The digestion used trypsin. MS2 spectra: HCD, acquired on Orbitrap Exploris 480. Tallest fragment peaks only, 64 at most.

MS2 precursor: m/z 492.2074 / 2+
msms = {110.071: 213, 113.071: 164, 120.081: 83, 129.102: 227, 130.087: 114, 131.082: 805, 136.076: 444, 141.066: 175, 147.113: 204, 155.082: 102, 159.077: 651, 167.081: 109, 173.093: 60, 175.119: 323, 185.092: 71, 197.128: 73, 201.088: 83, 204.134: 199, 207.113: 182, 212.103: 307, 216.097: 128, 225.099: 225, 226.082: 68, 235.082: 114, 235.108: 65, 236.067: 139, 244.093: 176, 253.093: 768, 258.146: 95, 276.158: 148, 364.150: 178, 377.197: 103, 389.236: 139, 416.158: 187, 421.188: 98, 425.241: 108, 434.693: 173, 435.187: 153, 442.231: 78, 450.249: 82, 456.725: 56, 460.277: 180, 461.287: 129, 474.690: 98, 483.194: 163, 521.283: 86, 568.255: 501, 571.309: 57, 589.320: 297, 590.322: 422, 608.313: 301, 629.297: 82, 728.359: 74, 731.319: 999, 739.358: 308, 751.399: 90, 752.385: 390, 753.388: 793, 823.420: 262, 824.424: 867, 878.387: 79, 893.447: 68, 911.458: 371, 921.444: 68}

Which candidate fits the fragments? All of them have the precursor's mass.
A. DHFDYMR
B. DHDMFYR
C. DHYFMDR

Answer: C
The number of matched b and y ions is 4 for A, 4 for B and 7 for C.

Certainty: firm
Fragment assignments: {"110.07": "imm. H", "120.08": "imm. F", "136.08": "imm. Y", "175.12": "y1", "225.10": "a2", "235.08": "b2-H2O", "253.09": "b2", "416.16": "b3", "421.19": "y3", "434.69": "y6++", "568.26": "y4", "731.32": "y5"}